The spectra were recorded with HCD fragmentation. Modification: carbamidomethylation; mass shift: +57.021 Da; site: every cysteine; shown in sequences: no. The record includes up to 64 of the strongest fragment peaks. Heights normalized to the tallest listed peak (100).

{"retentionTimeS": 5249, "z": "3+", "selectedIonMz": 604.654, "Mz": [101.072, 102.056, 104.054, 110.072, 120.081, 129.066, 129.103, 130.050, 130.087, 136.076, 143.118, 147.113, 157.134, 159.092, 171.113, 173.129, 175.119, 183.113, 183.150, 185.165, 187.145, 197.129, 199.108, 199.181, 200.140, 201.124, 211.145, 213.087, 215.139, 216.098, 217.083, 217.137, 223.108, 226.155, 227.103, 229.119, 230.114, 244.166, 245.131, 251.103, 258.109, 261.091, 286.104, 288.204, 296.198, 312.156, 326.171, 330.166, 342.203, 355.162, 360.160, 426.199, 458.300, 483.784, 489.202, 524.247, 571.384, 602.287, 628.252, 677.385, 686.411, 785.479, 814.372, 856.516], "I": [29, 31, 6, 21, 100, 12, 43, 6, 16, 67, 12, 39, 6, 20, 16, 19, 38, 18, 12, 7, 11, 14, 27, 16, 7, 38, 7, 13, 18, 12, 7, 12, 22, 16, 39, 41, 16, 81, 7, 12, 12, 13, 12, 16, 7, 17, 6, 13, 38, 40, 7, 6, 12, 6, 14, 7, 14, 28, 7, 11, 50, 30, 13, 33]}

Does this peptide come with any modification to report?
No, none to report.

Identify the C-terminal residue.
It is lysine (K).

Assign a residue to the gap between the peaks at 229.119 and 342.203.
Gap 113.084: leucine or isoleucine (L/I), residue mass 113.084.

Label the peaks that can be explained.
147.113 = y(1) +K | 244.166 = y(2) +P | 458.300 = y(4) +TL | 571.384 = y(5) +L | 686.411 = y(6) +D | 785.479 = y(7) +V | 856.516 = y(8) +A | 229.119 = b(2) +LD | 342.203 = b(3) +L | 602.287 = b(5) +ME | 129.103 = y(1)-H2O | 130.087 = y(1)-NH3 | 226.155 = y(2)-H2O | 483.784 = y(9)-H2O^2 | 201.124 = a(2) | 312.156 = DLT-H2O internal | 330.166 = DLT internal | 355.162 = PEQ internal | 360.160 = DLM internal | 426.199 = PEQA internal | 489.202 = DLME internal | 101.072 = Q immonium | 102.056 = E immonium | 104.054 = M immonium

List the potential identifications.
* LDLMEPEQAVDLTLPK, probability 0.99

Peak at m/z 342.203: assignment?
The identity of the m/z 342.203 peak is b(3): the first 3 residues (LDL), charge 1+.